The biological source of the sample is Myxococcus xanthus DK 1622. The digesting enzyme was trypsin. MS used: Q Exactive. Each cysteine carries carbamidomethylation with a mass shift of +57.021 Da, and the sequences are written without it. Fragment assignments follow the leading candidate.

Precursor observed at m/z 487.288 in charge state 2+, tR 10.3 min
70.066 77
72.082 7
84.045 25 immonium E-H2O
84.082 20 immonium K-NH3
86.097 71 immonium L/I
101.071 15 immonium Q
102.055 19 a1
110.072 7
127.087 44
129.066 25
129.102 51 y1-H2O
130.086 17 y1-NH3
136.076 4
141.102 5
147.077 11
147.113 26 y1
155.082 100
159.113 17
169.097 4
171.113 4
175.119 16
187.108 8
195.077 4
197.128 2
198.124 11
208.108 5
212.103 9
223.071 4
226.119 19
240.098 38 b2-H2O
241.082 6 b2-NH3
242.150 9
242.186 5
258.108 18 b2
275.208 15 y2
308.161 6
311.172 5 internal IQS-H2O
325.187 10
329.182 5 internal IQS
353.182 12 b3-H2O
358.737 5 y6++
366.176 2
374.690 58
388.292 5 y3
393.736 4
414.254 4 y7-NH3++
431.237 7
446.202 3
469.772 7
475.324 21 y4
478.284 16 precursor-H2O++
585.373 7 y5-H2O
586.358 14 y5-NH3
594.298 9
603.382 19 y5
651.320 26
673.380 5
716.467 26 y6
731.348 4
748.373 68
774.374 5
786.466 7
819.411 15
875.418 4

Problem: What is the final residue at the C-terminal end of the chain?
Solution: K = lysine.

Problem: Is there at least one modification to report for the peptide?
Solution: None to report.

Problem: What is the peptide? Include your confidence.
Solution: EQIQSLKK
Confidence: 99%